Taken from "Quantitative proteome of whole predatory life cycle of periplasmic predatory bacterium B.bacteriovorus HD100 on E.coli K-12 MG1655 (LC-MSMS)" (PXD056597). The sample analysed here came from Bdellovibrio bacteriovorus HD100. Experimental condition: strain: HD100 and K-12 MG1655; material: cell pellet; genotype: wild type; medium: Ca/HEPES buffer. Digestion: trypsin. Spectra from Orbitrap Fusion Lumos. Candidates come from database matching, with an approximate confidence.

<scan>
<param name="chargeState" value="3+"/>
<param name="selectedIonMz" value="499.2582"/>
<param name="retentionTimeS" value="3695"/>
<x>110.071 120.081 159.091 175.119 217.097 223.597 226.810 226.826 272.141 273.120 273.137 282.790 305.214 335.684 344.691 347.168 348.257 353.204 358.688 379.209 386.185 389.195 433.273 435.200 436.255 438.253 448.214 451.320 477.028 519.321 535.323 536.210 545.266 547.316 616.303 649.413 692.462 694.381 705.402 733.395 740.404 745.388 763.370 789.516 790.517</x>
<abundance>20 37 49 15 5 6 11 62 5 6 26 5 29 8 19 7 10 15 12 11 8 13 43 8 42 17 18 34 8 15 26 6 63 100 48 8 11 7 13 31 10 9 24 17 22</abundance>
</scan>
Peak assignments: 175.119 = y1 +R | 347.168 = y3 +GD | 448.214 = y4 +T | 545.266 = y5 +P | 273.137 = y5^2 | 616.303 = y6 +A | 763.370 = y7 +F | 433.273 = b1 +(tmtpro)-Q | 547.316 = b2 +N | 733.395 = b3 +W | 273.120 = y2-NH3 | 519.321 = a2 | 705.402 = a3 | 120.081 = imm. F | 159.091 = imm. W | 305.214 = tag ion
Sequences that fit:
  (tmtpro)-QNWFAPTGDR, probability 99%
PTMs: a TMTpro tag on the N-terminus
Elemental formula: C61[13C]7H99N17[15N]2O19
Monoisotopic mass: 1494.7540 Da
Mass error: -0.8 ppm
Bonds covered: 8 of 9
Organism: Bdellovibrio bacteriovorus
Order not fixed by the main ion series: G8-D9